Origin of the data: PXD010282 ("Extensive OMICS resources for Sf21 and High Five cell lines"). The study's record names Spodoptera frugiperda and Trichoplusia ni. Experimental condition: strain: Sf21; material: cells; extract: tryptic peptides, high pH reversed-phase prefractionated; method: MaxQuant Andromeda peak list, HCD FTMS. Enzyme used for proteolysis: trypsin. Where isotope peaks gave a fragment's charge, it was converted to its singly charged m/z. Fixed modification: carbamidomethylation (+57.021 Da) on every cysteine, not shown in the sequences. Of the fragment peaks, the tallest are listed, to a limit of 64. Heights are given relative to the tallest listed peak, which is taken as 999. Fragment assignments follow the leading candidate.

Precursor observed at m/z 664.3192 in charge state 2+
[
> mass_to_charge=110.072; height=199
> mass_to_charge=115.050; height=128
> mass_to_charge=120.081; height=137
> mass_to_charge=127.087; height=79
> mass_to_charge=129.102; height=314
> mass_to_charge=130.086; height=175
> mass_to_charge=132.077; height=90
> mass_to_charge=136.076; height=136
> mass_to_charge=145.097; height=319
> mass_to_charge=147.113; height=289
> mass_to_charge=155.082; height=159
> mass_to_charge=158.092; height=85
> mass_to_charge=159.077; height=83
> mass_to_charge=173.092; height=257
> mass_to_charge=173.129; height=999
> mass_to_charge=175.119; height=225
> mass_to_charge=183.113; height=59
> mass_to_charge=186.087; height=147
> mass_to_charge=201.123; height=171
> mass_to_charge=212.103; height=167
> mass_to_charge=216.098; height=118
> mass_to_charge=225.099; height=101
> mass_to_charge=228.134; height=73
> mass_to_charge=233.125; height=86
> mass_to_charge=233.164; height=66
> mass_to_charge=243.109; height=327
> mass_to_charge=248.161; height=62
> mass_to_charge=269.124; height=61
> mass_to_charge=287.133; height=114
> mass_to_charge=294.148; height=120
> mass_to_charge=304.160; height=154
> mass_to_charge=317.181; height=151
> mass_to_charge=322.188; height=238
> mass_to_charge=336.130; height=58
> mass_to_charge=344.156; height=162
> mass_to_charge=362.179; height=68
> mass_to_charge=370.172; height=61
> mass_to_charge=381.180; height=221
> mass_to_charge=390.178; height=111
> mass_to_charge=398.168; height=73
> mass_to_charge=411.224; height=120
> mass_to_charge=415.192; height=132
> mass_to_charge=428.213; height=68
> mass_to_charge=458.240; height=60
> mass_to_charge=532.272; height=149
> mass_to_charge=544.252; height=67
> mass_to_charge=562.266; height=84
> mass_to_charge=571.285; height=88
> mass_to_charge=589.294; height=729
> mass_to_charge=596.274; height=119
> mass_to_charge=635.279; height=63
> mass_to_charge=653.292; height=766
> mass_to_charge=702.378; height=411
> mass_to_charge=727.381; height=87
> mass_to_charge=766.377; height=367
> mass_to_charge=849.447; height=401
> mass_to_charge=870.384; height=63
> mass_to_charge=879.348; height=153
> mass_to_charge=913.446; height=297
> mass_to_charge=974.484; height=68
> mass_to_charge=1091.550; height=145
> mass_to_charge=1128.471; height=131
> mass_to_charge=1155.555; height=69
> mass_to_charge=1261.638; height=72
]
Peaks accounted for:
120.081  Imm-F
129.102  y1-H2O+
130.086  y1-NH3+
145.097  a2+
147.113  y1+
155.082  b2-H2O+
173.092  b2+
212.103  b3-H2O+
216.098  internal-TGG
243.109  internal-GGQ
269.124  b4-H2O+
287.133  b4+
294.148  y2+
317.181  y3-CH4SO+
344.156  internal-TGGQ
381.180  y3+
390.178  internal-GGQF
398.168  b5-NH3+
415.192  b5+
532.272  y5-CH4SO+
544.252  b6-H2O+
562.266  b6+
589.294  y6-CH4SO+
596.274  y5+
635.279  y6-H2O+
653.292  y6+
702.378  y7-CH4SO+
766.377  y7+
849.447  y8-CH4SO+
913.446  y8+
1091.550  y11-CH4SO+
1155.555  y11+
Best match: ATGGQFIGSQSM(ox)K (99%)
Calculated mass: 1326.6238 Da
Precursor mass error: +0.0 ppm
Intensity explained: 62%
Bonds covered: 9 of 12
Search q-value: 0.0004
Neutral mass: 1326.624 Da
Order taken from the database: A1-T2, S9-Q10